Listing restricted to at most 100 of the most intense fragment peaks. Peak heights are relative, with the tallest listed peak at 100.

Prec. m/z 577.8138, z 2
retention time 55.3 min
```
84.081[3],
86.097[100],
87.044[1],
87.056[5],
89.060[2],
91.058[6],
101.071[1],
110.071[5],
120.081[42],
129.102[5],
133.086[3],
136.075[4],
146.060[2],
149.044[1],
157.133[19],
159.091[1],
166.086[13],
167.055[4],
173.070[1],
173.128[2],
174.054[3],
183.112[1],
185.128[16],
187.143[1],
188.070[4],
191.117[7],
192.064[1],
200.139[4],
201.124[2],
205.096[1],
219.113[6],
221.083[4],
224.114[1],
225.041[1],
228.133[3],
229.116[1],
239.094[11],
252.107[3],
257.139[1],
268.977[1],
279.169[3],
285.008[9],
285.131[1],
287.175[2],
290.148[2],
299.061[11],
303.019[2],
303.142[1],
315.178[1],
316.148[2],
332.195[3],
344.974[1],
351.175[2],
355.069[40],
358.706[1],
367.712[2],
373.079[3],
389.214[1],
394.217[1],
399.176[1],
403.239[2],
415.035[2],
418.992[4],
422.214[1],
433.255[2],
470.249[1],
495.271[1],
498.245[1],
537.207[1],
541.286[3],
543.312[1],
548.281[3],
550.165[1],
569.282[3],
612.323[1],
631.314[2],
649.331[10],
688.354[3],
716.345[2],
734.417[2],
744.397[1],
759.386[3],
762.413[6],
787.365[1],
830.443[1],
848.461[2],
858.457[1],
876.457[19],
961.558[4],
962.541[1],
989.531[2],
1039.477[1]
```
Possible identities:
- YRIDTINLF - 98%
Calculated mass: 1153.6132 Da
Precursor mass error: -0.1 ppm
Explained intensity: 48%
Species: Homo sapiens
Neutral mass: 1153.613 Da
Assignments:
immonium L/I 86.097
immonium N 87.056
immonium F 120.081
immonium Y 136.075
y1 166.086
IN-CO internal 200.139
ID-CO internal 201.124
IN internal 228.133
ID internal 229.116
y2 279.169
b2-NH3 303.142
b3 433.255
b8^2 495.271
b4 548.281
b5-H2O 631.314
b5 649.331
a6 734.417
b6-H2O 744.397
b6 762.413
a7 848.461
b7 876.457
b8 989.531

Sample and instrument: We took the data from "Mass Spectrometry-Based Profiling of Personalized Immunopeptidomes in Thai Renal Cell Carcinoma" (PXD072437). The sample originates from Homo sapiens. Experimental condition: material: kidney tumour tissue; clinical group: renal cell carcinoma; extract: HLA class I immunopeptides (W6/32 immunoprecipitation); fraction: 8. A protease was not used on the sample before the peptides were measured. The instrument was Q Exactive HF.